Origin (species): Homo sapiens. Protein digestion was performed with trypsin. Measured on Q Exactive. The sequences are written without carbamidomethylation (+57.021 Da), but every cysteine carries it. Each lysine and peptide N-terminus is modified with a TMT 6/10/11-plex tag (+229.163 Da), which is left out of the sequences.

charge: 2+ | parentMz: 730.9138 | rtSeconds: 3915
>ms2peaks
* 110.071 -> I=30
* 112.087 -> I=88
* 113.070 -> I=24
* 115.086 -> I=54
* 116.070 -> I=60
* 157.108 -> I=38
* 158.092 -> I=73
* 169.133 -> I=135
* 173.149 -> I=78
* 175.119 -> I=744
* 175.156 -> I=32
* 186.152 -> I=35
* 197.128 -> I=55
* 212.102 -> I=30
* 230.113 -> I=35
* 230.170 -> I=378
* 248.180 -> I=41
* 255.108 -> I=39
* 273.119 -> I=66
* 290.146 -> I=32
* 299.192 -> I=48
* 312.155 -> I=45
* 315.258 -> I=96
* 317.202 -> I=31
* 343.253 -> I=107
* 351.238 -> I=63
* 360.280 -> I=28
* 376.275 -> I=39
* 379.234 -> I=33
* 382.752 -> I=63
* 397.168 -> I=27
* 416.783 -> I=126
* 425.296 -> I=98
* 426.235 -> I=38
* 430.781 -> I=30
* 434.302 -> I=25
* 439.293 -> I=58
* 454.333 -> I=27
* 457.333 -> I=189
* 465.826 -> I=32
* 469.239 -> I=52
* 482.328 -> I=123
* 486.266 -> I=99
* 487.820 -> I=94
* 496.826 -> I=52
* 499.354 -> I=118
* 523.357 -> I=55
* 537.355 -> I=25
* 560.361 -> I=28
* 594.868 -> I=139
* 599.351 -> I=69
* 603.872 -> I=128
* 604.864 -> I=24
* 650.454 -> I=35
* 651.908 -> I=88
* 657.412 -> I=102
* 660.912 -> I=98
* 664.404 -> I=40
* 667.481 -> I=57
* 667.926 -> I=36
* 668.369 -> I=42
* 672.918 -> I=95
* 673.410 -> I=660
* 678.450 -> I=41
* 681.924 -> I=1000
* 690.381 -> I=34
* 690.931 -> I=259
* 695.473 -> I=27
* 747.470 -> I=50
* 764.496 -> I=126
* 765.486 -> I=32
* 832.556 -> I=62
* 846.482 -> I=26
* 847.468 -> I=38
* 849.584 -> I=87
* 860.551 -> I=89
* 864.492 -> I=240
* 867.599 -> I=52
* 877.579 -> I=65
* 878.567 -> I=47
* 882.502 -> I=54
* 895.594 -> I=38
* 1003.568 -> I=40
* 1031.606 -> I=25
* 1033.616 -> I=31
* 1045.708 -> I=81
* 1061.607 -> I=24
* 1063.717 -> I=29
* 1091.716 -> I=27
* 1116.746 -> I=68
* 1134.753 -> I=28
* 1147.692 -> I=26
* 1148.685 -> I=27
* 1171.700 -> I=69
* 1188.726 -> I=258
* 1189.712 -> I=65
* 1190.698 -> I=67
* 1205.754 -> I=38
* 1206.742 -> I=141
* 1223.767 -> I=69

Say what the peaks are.
175.12,y1
290.15,y2
486.27,y4
599.35,y5
343.25,b1
499.35,b2
695.47,b4
157.11,y1-18
158.09,y1-17
273.12,y2-17
469.24,y4-17
668.37,y6-98
864.49,y8-98
482.33,b2-17
678.45,b4-17
764.50,b5-98
382.75,b5-98^2+
877.58,b6-98
439.29,b6-98^2+
487.82,b7-98^2+
537.36,b8-98^2+
1188.73,b9-98
594.87,b9-98^2+
315.26,a1
667.48,a4
681.92,prec-98^2+
169.13,int PV-28
197.13,int PV
312.16,int PVD
112.09,Imm-R-17
230.17,whole tag

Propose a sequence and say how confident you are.
IRPVS(+79.97)LPVDR
Assignment confidence: firm

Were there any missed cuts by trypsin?
It has none.

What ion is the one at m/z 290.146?
The ion y2 gives the peak at m/z 290.146; it corresponds to the last 2 residues (DR), charge 1+.

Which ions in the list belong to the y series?
y1, y2, y4 and y5.

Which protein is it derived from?
Rho GTPase-activating protein 29 (ARHGAP29, Q52LW3), residues 1015 to 1024.